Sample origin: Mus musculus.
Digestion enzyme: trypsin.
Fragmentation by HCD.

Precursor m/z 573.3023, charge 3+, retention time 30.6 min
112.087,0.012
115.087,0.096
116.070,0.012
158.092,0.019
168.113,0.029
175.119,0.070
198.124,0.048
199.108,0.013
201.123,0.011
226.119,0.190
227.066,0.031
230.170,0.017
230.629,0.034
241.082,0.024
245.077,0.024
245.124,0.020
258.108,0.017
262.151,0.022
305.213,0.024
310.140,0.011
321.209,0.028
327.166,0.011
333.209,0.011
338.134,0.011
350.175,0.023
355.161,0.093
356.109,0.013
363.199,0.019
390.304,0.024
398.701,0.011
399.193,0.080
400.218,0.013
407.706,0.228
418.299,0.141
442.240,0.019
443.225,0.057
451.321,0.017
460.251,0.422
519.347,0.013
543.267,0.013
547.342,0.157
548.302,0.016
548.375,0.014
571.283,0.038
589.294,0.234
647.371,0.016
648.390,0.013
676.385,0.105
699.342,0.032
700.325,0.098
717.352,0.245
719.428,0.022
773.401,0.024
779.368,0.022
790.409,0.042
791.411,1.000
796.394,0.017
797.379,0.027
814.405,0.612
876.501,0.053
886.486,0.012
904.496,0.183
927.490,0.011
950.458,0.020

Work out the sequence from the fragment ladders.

Neutral precursor mass: 1716.885 Da, from m/z 573.3023 at charge 3+.

y ladder from the C-terminus, baseline water + proton = 19.018:
y1 175.119: +156.101 = R
y2 262.151: +87.032 = S
y3 363.199: +101.048 = T
y4 460.251: +97.052 = P
y5 589.294: +129.043 = E
y6 717.352: +128.058 = Q
y7 814.405: +97.053 = P
y8 927.490: +113.085 = L/I
Gap from the last y ion to MH+: 790.40 = residues not identified by this step

b ions read from the N-terminal end; the starting point is a proton (1.007):
b1 418.299: +417.292 = L/I with the terminal +304.21
b2 547.342: +129.043 = E
b3 676.385: +129.043 = E
b4 791.411: +115.026 = D
b5 904.496: +113.085 = L/I

The peptide in the match is [TMTpro]-LEEDLPQEPTSR, at 1716.885 Da by calculation. Caveat: nothing in these steps tells L from I.

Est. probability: 0.99
Identified fragments: 175.12 y1 | 262.15 y2 | 363.20 y3 | 460.25 y4 | 230.63 y4^2 | 589.29 y5 | 717.35 y6 | 814.41 y7 | 407.71 y7^2 | 927.49 y8 | 418.30 b1 | 547.34 b2 | 676.39 b3 | 791.41 b4 | 904.50 b5 | 158.09 y1-NH3 | 245.12 y2-NH3 | 442.24 y4-H2O | 443.23 y4-NH3 | 571.28 y5-H2O | 699.34 y6-H2O | 700.33 y6-NH3 | 350.18 y6-H2O^2 | 796.39 y7-H2O | 797.38 y7-NH3 | 398.70 y7-H2O^2 | 399.19 y7-NH3^2 | 773.40 b4-H2O | 886.49 b5-H2O | 390.30 a1 | 519.35 a2 | 648.39 a3 | 876.50 a5 | 198.12 PQ-CO internal | 199.11 PT internal | 226.12 PQ internal | 227.07 ED-H2O internal | 245.08 ED internal | 258.11 QE internal | 355.16 PQE internal | 112.09 immonium R-NH3 | 305.21 intact tag